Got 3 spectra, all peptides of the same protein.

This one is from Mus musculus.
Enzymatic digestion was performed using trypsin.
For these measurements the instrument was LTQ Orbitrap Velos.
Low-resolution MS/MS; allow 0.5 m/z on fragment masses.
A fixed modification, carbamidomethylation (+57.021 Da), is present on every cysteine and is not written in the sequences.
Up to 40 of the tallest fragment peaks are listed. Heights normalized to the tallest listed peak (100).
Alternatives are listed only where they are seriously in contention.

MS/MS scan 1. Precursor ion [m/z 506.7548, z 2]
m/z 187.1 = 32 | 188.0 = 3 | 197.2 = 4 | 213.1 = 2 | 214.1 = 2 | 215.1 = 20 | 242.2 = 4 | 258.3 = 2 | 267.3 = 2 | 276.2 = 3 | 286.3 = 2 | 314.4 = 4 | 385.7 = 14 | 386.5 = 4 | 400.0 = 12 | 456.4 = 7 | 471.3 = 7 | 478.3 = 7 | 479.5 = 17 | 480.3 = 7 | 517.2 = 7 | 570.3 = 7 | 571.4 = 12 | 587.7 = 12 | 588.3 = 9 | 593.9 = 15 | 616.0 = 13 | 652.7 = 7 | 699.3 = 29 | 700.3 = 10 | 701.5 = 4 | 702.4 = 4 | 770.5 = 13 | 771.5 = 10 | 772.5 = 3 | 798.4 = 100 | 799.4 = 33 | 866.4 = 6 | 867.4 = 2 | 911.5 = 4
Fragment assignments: 187.1 is a2 | 197.2 is b2-H2O | 215.1 is b2 | 258.3 is y2-H2O | 276.2 is y2 | 286.3 is a3 | 314.4 is b3 | 400.0 is y6++ | 456.4 is y7++ | 570.3 is y4 | 699.3 is y5 | 700.3 is y5 iso1 | 798.4 is y6 | 799.4 is y6 iso1 | 866.4 is b7 | 867.4 is b7 iso1 | 911.5 is y7
Putative peptide: TLVEM(+15.99)FEK
Estimated confidence: secure

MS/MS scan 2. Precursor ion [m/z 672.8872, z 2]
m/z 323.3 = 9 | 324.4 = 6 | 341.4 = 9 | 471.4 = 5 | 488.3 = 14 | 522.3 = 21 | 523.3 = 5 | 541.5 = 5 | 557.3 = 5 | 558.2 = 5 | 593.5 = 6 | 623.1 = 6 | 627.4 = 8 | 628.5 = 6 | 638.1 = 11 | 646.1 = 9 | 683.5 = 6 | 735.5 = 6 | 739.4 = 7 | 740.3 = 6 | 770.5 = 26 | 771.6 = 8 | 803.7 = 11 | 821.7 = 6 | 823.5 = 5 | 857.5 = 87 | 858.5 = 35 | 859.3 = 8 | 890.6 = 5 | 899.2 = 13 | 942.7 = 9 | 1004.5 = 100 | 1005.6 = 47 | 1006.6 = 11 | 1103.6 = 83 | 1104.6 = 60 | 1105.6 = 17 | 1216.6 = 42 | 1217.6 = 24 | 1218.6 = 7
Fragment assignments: 323.3 is b3-H2O | 341.4 is b3 | 471.4 is b4-NH3 | 488.3 is b4 | 522.3 is y4 | 523.3 is y4 iso1 | 557.3 is b5-H2O | 770.5 is y6 | 771.6 is y6 iso1 | 823.5 is b7 | 857.5 is y7 | 858.5 is y7 iso1 | 1004.5 is y8 | 1005.6 is y8 iso1 | 1103.6 is y9 | 1104.6 is y9 iso1 | 1216.6 is y10 | 1217.6 is y10 iso1
Putative peptide: KLVFSTFSLFR
Estimated confidence: secure

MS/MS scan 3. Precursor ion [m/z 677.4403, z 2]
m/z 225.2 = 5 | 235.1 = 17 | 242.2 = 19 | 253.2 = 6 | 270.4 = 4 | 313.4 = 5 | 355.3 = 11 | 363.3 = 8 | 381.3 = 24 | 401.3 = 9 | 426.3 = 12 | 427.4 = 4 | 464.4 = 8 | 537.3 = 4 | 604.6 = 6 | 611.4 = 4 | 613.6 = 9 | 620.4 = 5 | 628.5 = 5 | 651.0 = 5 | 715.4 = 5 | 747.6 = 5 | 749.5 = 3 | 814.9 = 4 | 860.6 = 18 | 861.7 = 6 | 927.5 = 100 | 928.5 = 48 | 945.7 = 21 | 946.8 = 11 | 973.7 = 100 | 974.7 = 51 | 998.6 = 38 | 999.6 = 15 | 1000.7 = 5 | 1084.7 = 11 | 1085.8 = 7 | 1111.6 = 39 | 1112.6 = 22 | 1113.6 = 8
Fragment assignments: 242.2 is a2 | 253.2 is b2-NH3 | 270.4 is b2 | 363.3 is y3-H2O | 381.3 is y3 | 537.3 is b5 | 604.6 is b11++ | 747.6 is b7 | 860.6 is b8 | 861.7 is b8 iso1 | 945.7 is a9 | 973.7 is b9 | 974.7 is b9 iso1 | 1084.7 is y10 | 1085.8 is y10 iso1
Putative peptide: IRPVAPLLIPHK
Estimated confidence: secure

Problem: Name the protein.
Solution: Steroid 17-alpha-hydroxylase/17,20 lyase (Cyp17a1, P27786).

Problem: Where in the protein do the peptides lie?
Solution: KLVFSTFSLFR (126-136), TLVEMFEK (241-248), IRPVAPLLIPHK (362-373).

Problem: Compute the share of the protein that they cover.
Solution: They account for 31 of the protein's 507 residues (6%).